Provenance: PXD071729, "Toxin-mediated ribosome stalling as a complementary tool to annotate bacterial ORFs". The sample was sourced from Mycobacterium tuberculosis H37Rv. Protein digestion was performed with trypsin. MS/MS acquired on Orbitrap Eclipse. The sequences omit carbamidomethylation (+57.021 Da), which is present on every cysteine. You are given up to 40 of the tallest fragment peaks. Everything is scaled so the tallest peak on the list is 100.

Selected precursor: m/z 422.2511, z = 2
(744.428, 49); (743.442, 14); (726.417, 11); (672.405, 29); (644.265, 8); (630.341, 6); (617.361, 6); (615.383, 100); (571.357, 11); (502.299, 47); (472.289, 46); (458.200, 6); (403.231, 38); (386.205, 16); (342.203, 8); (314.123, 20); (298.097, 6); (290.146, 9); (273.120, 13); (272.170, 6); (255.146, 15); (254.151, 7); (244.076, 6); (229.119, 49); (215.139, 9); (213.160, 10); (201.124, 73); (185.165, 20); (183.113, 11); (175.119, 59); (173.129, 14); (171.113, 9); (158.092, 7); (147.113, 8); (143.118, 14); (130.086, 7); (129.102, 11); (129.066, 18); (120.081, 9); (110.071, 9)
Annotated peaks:
175.119 → y(1)
290.146 → y(2)
403.231 → y(3)
502.299 → y(4)
615.383 → y(5)
744.428 → y(6)
229.119 → b(2)
342.203 → b(3)
158.092 → y(1)-NH3
273.120 → y(2)-NH3
386.205 → y(3)-NH3
726.417 → y(6)-H2O
201.124 → a(2)
185.165 → int LV-CO
213.160 → int LV
First choice: VELVLDR 99%
Precursor error: +1.8 ppm
Intensity explained: 63%
Backbone bonds with an ion: 6 of 6
From protein: Alanine--tRNA ligase (alaS, P9WFW7)
Position in protein: 504-510
Observed mass: 842.488 Da
Residues whose order the peaks leave open: none
Looks chimeric with: VATVSLPR/2 at m/z 421.76, with b(2) 171.113, y(2) 272.170, y(4) 472.289, y(5) 571.357, y(6) 672.405, y(7) 743.442